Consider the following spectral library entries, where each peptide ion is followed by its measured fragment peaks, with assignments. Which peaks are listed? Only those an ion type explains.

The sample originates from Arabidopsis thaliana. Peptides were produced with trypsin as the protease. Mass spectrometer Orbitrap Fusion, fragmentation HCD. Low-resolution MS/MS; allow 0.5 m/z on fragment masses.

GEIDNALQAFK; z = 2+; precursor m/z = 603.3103
> 1020.45=28 (y9 isotope)
> 1019.50=38 (y9)
> 907.45=65 (y8 isotope)
> 906.45=100 (y8)
> 841.37=12 (b8)
> 792.43=22 (y7 isotope)
> 791.41=66 (y7)
> 774.42=8 (y7-NH3)
> 678.43=17 (y6 isotope)
> 677.43=32 (y6)
> 607.27=15 (y5 isotope)
> 606.33=47 (y5)
> 583.24=10 (b6-NH3)
> 510.34=10 (y9 2+)
> 494.30=7 (y4 isotope)
> 493.27=24 (y4)
> 476.28=14 (y4-NH3)
> 475.21=10 (y4-H2O)
> 366.36=8 (y3 isotope)
> 365.26=37 (y3)
> 347.18=8 (y3-H2O)
> 294.19=30 (y2)
Estimated confidence: 99%

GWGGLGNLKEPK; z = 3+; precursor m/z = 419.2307
> 786.47=18 (y7 isotope)
> 785.45=28 (y7)
> 728.56=10 (y6)
> 615.29=5 (y5 isotope)
> 614.38=10 (y5)
> 507.03=22 (y10 2+ or b10 2+)
> 501.35=8 (y4)
> 450.02=14 (y8 2+)
> 393.27=27 (y7 2+)
> 373.24=13 (y3)
> 355.21=25 (y3-H2O)
> 244.20=100 (y2 or b2)
> 226.12=22 (b2-H2O or y2-H2O)
> 216.10=90 (a2)
Estimated confidence: 99%

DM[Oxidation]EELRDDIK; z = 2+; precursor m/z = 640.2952
> 1134.47=6 (b9 isotope)
> 1133.45=13 (b9)
> 1105.50=2 (a9)
> 1021.36=44 (b8 isotope)
> 1020.34=79 (b8)
> 1017.58=18 (y8)
> 999.48=8 (y8-H2O)
> 906.33=5 (b7 isotope)
> 905.47=14 (b7)
> 888.46=13 (y7)
> 870.39=3 (y7-H2O)
> 760.47=6 (y6 isotope)
> 759.44=17 (y6)
> 743.40=2 (y6-NH3 isotope)
> 742.41=4 (y6-NH3)
> 741.37=3 (y6-H2O)
> 646.37=9 (y5)
> 630.28=2 (y5-NH3 isotope)
> 629.35=6 (y5-NH3)
> 582.79=12 (y9 2+)
> 521.24=3 (b4)
> 490.22=2 (y4)
> 392.24=5 (b3)
> 375.27=7 (y3)
> 263.03=12 (b2)
> 260.17=100 (y2)
> 242.20=9 (y2-H2O)
Estimated confidence: 99%